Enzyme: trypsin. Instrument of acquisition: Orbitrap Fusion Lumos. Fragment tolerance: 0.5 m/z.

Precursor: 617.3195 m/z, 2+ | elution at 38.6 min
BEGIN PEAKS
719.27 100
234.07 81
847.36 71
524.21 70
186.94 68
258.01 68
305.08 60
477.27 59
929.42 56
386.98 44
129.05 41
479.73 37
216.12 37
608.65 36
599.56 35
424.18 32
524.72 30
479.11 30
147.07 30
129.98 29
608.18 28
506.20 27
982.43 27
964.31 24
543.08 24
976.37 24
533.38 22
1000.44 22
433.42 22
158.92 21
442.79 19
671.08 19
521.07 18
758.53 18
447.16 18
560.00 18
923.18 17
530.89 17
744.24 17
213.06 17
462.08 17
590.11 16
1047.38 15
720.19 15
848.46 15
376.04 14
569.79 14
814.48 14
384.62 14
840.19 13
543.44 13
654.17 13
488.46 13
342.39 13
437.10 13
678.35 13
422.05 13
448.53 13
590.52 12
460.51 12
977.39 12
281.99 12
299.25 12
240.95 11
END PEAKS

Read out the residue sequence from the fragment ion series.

A neutral mass of 1232.624 Da follows from the precursor at m/z 617.3195 with charge 2+.

y series, read from the C-terminus, starting from water plus a proton (19.018):
y1 147.07: +128.05 = K/Q
y2 234.07: +87.00 = S
y3 305.08: +71.01 = A
y4 376.04: +70.96 = A
y5 477.27: +101.23 = T
y6 590.11: +112.84 = L/I
y7 719.27: +129.16 = E
y8 847.36: +128.09 = K/Q
y9 976.37: +129.01 = E
y10 1047.38: +71.01 = A
Whole peptide (MH+) minus the last y ion: 186.25 = a gap that may be W, or A + D, or E + G, or S + V (this step gives no order)

The b ions, taken from the N-terminus, build up from a proton (1.007):
b? 186.94: +185.93 = a gap that may be W, or A + D, or E + G, or S + V (this step gives no order)
b? 258.01: +71.07 = A
b? 386.98: +128.97 = E
b? 929.42: +542.44 = an open gap
b? 1000.44: +71.02 = A
Step from the final b ion to the whole peptide (MH+ - H2O): 215.18 = a gap that may be K/Q + S, or N + T (this step gives no order)

These singly charged ions give only part of the sequence: <gap 185.93>AE(K/Q)ELTAAS(K/Q). L is written for L/I.

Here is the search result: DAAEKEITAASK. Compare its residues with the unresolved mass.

Gap 185.93 -> DA (186.064)
Total: 1232.625 Da calculated, 1232.624 Da from the precursor.

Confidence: high, 99%
Peak identities: y7 719.27; y2 234.07; y8 847.36; y10^2 524.21; b2 186.94; b3 258.01; y3 305.08; y5 477.27; b9 929.42; b4 386.98; y1-H2O 129.05; y8^2 424.18; y1 147.07; parent-H2O^2 608.18; b10-H2O 982.43; y9 976.37; b10 1000.44; a2 158.92; y11^2 560.00; y6 590.11; y10 1047.38; y7+i 720.19; y8+i 848.46; y4 376.04; y9+i 977.39